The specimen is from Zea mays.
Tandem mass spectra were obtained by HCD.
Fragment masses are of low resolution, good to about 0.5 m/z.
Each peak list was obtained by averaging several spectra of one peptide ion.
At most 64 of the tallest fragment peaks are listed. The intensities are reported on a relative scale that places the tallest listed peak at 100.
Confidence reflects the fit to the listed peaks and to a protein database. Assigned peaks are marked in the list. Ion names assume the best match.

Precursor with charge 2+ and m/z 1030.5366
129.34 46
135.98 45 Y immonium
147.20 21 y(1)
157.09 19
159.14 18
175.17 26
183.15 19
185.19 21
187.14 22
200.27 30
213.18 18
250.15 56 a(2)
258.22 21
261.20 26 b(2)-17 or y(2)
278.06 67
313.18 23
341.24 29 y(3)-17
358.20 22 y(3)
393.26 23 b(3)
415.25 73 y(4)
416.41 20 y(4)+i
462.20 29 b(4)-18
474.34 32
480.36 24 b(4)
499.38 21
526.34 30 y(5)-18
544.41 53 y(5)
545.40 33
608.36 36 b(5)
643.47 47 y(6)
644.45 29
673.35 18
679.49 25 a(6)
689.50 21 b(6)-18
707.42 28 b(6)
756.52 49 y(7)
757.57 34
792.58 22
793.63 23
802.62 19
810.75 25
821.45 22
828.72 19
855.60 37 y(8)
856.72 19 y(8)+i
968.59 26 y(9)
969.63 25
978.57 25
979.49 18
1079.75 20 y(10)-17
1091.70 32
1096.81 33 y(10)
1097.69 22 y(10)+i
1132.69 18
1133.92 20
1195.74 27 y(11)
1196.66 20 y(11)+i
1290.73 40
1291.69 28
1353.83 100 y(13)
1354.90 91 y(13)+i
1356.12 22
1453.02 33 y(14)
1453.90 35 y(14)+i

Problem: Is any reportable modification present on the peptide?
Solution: No modification to report.

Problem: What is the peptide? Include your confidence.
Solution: {"NYDSQVGTVQLVLVEGPNK": 0.99}

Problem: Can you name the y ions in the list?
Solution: y1, y3, y4, y5, y6, y7, y8, y9, y10, y11, y13 and y14.

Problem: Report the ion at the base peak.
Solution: m/z 1353.83 is identified as y(13), representing the last 13 residues (GTVQLVLVEGPNK), charge 1+.

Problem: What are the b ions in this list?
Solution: b3, b4, b5 and b6.